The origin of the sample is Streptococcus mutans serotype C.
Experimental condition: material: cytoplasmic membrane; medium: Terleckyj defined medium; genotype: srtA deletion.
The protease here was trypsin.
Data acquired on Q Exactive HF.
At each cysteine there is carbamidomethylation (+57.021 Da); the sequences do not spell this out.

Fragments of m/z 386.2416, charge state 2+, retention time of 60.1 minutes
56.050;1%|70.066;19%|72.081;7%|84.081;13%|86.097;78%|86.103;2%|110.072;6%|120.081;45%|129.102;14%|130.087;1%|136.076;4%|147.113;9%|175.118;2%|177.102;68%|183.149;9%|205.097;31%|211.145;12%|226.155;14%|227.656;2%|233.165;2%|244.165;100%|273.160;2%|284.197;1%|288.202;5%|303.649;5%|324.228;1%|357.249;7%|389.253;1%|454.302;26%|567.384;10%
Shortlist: {"GFLPLPK": "high, 99%"}
Error: -0.5 ppm
Bond coverage: 5 of 6
Taxon: Streptococcus mutans
Order not shown by the fragments: G1-F2
Matched peaks: 70.066 (imm. P), 84.081 (imm. K-NH3), 86.097 (imm. L/I), 120.081 (imm. F), 129.102 (y1-H2O), 130.087 (y1-NH3), 147.113 (y1), 177.102 (a2), 183.149 (int(LP-CO)), 205.097 (b2), 211.145 (int(LP)), 226.155 (y2-H2O), 227.656 (y4²⁺), 244.165 (y2), 284.197 (y5²⁺), 324.228 (int(LPL)), 357.249 (y3), 454.302 (y4), 567.384 (y5)